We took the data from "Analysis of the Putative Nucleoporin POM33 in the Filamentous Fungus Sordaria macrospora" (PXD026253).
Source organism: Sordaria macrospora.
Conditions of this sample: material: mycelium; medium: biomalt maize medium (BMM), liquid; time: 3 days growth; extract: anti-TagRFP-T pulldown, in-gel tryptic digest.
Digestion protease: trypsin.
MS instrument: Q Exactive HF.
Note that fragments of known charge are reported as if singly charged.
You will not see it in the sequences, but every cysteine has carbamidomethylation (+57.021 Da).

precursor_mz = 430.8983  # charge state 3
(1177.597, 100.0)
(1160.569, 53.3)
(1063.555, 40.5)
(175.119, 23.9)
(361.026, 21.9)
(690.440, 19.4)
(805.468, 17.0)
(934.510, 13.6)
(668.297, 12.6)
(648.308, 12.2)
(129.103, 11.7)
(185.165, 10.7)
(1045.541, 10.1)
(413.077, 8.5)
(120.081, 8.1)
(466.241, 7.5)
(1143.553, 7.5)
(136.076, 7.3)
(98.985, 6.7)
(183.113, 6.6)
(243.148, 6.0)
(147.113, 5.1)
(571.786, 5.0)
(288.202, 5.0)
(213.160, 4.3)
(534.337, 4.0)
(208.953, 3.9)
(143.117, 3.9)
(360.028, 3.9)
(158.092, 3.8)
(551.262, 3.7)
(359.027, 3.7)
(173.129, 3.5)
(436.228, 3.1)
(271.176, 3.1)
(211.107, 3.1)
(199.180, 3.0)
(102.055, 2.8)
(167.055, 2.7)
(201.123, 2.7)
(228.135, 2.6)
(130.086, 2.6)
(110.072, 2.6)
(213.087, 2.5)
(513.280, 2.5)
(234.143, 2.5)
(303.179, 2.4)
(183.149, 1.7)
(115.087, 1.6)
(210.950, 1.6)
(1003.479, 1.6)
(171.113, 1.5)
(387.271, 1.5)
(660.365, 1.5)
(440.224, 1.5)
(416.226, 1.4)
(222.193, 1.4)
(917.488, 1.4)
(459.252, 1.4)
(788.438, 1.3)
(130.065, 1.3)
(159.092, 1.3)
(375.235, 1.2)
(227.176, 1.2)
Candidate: LNEEDRFVLR
Probability: 99%
Could also be: none
Mods: none
Chemical formula: C56H91N17O18
Mass error: +0.2 ppm
Share of listed intensity explained: 64%
Bond coverage: 9 of 9
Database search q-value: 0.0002
Source protein: Uncharacterized protein (SMACR_01630, A0A8S8ZWR4)
Residues: 636-645
Fragment annotation:
(1177.597, 100.0) y9
(1160.569, 53.3) y9-17
(1063.555, 40.5) y8
(175.119, 23.9) y1
(361.026, 21.9) n/a
(690.440, 19.4) y5
(805.468, 17.0) y6
(934.510, 13.6) y7
(668.297, 12.6) n/a
(648.308, 12.2) n/a
(129.103, 11.7) n/a
(185.165, 10.7) internal VL-28
(1045.541, 10.1) y8-18
(413.077, 8.5) n/a
(120.081, 8.1) imm F
(466.241, 7.5) n/a
(1143.553, 7.5) n/a
(136.076, 7.3) n/a
(98.985, 6.7) n/a
(183.113, 6.6) n/a
(243.148, 6.0) n/a
(147.113, 5.1) n/a
(571.786, 5.0) n/a
(288.202, 5.0) y2
(213.160, 4.3) internal VL
(534.337, 4.0) y4
(208.953, 3.9) n/a
(143.117, 3.9) n/a
(360.028, 3.9) n/a
(158.092, 3.8) y1-17
(551.262, 3.7) n/a
(359.027, 3.7) n/a
(173.129, 3.5) n/a
(436.228, 3.1) n/a
(271.176, 3.1) y2-17
(211.107, 3.1) b2-17
(199.180, 3.0) n/a
(102.055, 2.8) imm E
(167.055, 2.7) n/a
(201.123, 2.7) n/a
(228.135, 2.6) b2
(130.086, 2.6) n/a
(110.072, 2.6) n/a
(213.087, 2.5) n/a
(513.280, 2.5) n/a
(234.143, 2.5) n/a
(303.179, 2.4) n/a
(183.149, 1.7) n/a
(115.087, 1.6) n/a
(210.950, 1.6) n/a
(1003.479, 1.6) b8
(171.113, 1.5) n/a
(387.271, 1.5) y3
(660.365, 1.5) n/a
(440.224, 1.5) n/a
(416.226, 1.4) n/a
(222.193, 1.4) n/a
(917.488, 1.4) y7-17
(459.252, 1.4) n/a
(788.438, 1.3) y6-17
(130.065, 1.3) n/a
(159.092, 1.3) n/a
(375.235, 1.2) n/a
(227.176, 1.2) n/a